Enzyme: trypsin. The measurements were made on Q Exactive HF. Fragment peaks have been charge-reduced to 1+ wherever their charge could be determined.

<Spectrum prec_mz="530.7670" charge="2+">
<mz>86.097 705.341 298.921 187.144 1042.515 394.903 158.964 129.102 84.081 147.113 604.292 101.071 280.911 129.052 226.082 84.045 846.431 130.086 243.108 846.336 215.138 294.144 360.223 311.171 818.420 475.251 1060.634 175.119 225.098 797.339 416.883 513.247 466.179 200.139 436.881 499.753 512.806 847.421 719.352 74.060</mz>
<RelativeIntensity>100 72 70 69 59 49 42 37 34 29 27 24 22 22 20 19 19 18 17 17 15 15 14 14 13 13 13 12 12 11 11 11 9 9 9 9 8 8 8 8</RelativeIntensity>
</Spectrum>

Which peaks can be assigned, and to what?
147.113 y1, 360.223 y3, 475.251 y4, 604.292 y5, 705.341 y6, 818.420 y7, 243.108 b2, 129.102 y1-18, 130.086 y1-17, 225.098 b2-18, 226.082 b2-17, 797.339 b7-18, 101.071 a1, 74.060 immonium T, 84.045 immonium E-18, 84.081 immonium K-17, 86.097 immonium L/I

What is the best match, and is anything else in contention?
QNITEDNVK
Confidence: 99%

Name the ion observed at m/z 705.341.
Ion y6 is the peak at m/z 705.341: the last 6 residues (TEDNVK), charge 1+.

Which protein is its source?
Large ribosomal subunit protein P1 (rpl12p, A0A060HQZ0), residues 24 to 32.